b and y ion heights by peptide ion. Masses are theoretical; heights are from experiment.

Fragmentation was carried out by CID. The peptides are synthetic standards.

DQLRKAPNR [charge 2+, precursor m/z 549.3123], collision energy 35
175.1190 | 2 (y1)
244.0928 | 1 (b2)
386.2146 | 4 (y3)
405.2350 | 1 (b7(2+))
427.7696 | 4 (y7(2+))
457.2518 | 6 (y4)
462.2565 | 2 (b8(2+))
491.7989 | 100 (y8(2+))
513.2780 | 3 (b4)
585.3467 | 7 (y5)
641.3729 | 1 (b5)
712.4100 | 2 (b6)
923.5057 | 6 (b8)

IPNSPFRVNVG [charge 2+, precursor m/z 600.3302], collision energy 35
211.1441 | 2 (b2)
325.1870 | 2 (b3)
394.7243 | 7 (y7(2+))
412.2191 | 8 (b4)
456.2585 | 7 (b8(2+))
495.2618 | 3 (y9(2+))
513.2800 | 13 (b9(2+))
544.3202 | 100 (y5)
562.8142 | 34 (b10(2+))
656.3402 | 2 (b6)
691.3886 | 2 (y6)
788.4413 | 34 (y7)
812.4413 | 3 (b7)
875.4734 | 13 (y8)
911.5098 | 5 (b8)
989.5163 | 15 (y9)
1025.5527 | 4 (b9)
1086.5691 | 4 (y10)

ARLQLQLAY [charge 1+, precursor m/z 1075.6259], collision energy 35
341.2296 | 4 (b3)
366.2024 | 2 (y3)
469.2881 | 6 (b4)
494.2609 | 5 (y4)
582.3722 | 6 (b5)
607.3450 | 3 (y5)
710.4308 | 19 (b6)
735.4036 | 5 (y6)
823.5148 | 20 (b7)
848.4876 | 3 (y7)
894.5519 | 100 (b8)
1004.5887 | 3 (y8)

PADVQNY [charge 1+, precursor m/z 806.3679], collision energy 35
284.1241 | 38 (b3)
296.1241 | 3 (y2)
383.1925 | 32 (b4)
424.1827 | 31 (y3)
511.2511 | 100 (b5)
523.2511 | 9 (y4)
625.2940 | 76 (b6)
638.2780 | 6 (y5)
709.3151 | 2 (y6)

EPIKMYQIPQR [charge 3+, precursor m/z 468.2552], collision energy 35
200.6188 | 20 (y3(2+))
257.1608 | 4 (y4(2+))
303.1775 | 2 (y2)
321.1901 | 2 (y5(2+))
400.2303 | 100 (y3)
402.7218 | 2 (y6(2+))
502.2677 | 1 (b8(2+))
513.3143 | 13 (y4)
532.2895 | 4 (y8(2+))
550.7941 | 3 (b9(2+))
641.3729 | 2 (y5)

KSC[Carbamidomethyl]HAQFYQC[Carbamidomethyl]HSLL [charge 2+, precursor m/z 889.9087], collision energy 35
469.2769 | 5 (y4)
513.2238 | 10 (b4)
584.2609 | 8 (b5)
629.3076 | 5 (y5)
655.7739 | 5 (b10(2+))
702.3299 | 8 (y11(2+))
712.3195 | 10 (b6)
724.3033 | 43 (b11(2+))
757.3661 | 12 (y6)
767.8193 | 50 (b12(2+))
782.3452 | 8 (y12(2+))
824.3614 | 100 (b13(2+))
825.8612 | 48 (y13(2+))
859.3879 | 25 (b7)
920.4294 | 15 (y7)
1022.4512 | 18 (b8)
1067.4979 | 12 (y8)
1150.5099 | 15 (b9)
1195.5564 | 5 (y9)
1266.5936 | 12 (y10)
1310.5405 | 8 (b10)
1403.6525 | 5 (y11)

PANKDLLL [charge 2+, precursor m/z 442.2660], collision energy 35
132.1019 | 8 (y1)
169.0972 | 10 (b2)
245.1860 | 14 (y2)
283.1401 | 5 (b3)
320.1767 | 10 (b6(2+))
358.2700 | 3 (y3)
376.7187 | 100 (b7(2+))
393.7396 | 3 (y7(2+))
411.2350 | 8 (b4)
526.2620 | 14 (b5)
601.3920 | 3 (y5)
639.3461 | 27 (b6)
715.4349 | 34 (y6)
752.4301 | 49 (b7)
786.4720 | 15 (y7)

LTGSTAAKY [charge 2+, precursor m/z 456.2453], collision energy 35
182.0812 | 18 (y1)
215.1390 | 35 (b2)
272.1605 | 2 (b3)
310.1761 | 8 (y2)
359.1925 | 5 (b4)
365.7083 | 5 (b8(2+))
381.2133 | 8 (y3)
399.7032 | 3 (y8(2+))
531.2773 | 3 (b6)
553.2980 | 9 (y5)
602.3144 | 6 (b7)
640.3301 | 5 (y6)
697.3515 | 100 (y7)
730.4094 | 29 (b8)
798.3992 | 17 (y8)

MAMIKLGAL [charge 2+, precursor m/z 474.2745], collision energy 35
203.1390 | 41 (y2)
260.1605 | 1 (y3)
334.1254 | 24 (b3)
373.2445 | 24 (y4)
408.7542 | 7 (y8(2+))
447.2094 | 15 (b4)
501.3395 | 36 (y5)
575.3044 | 2 (b5)
614.4236 | 52 (y6)
688.3884 | 3 (b6)
745.4641 | 100 (y7)
816.5012 | 37 (y8)